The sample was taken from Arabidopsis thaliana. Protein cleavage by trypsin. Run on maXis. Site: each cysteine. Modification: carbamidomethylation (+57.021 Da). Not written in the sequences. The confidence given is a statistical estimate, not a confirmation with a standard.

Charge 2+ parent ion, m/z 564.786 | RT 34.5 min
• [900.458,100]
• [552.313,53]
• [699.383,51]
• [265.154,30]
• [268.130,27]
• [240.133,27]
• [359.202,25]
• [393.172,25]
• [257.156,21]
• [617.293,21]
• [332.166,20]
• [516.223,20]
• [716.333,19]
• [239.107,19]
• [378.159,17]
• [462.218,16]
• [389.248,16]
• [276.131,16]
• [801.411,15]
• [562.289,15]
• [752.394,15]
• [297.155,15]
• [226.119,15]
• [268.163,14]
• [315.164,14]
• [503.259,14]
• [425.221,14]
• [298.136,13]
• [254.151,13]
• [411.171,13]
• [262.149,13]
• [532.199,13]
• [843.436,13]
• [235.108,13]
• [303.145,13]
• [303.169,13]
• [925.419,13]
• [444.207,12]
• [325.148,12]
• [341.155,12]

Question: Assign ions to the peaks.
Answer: y8 at 900.458, y4 at 552.313, y5 at 699.383, b3-H2O at 268.130, y3 at 389.248, y7 at 843.436, b4-H2O at 325.148

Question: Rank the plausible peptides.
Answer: EVGGSFYTIR (confident)

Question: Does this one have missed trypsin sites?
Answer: None present.

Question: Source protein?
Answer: very-long-chain 3-oxoacyl-CoA synthase (AT9943_LOCUS13404, A0A7G2ES50), residues 63 to 72 (shared; other genes: 4).

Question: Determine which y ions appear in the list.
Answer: y3, y4, y5, y7 and y8.

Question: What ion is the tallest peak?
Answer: The peak at m/z 900.458 belongs to y8, i.e. the last 8 residues (GGSFYTIR), charge 1+.